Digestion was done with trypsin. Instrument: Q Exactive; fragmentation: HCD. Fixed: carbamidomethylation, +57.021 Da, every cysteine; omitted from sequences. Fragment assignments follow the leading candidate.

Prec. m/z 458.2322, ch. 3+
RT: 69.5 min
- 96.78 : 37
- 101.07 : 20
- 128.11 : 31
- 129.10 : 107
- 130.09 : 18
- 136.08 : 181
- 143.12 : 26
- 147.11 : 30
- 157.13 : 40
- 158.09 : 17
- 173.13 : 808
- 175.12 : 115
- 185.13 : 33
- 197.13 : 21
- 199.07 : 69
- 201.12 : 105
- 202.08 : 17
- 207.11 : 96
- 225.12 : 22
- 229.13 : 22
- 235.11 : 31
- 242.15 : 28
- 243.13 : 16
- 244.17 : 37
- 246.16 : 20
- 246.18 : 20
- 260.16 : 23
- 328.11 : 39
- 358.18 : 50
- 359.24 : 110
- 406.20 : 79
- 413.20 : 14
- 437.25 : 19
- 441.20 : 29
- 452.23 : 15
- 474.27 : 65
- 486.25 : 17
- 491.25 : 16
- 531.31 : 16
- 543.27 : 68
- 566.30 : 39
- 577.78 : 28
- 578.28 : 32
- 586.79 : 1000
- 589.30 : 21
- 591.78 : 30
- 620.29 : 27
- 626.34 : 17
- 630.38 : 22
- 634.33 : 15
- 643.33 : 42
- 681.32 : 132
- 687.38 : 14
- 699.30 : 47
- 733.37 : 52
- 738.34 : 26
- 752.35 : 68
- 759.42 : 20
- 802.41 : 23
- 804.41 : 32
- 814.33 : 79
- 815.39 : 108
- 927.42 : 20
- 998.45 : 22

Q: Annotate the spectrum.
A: 586.79 -> y10++, 173.13 -> a2+, 175.12 -> y1+, 359.24 -> y3+, 815.39 -> y7+, 201.12 -> b2+, 543.27 -> y9++, 474.27 -> y4+, 358.18 -> int. SNR, 643.33 -> y11++, 157.13 -> int. IA-CO, 185.13 -> int. IA, 578.28 -> y10-NH3++, 577.78 -> y10-H2O++, 260.16 -> a3+, 229.13 -> y2-NH3+, 589.30 -> y5+, 246.16 -> y2+, 158.09 -> y1-NH3+, 486.25 -> y8++, 202.08 -> int. SN, 634.33 -> y11-H2O++, 452.23 -> p-H2O+++

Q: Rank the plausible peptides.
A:
* SLSNRPEDDIAR - 99%

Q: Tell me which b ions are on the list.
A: b2.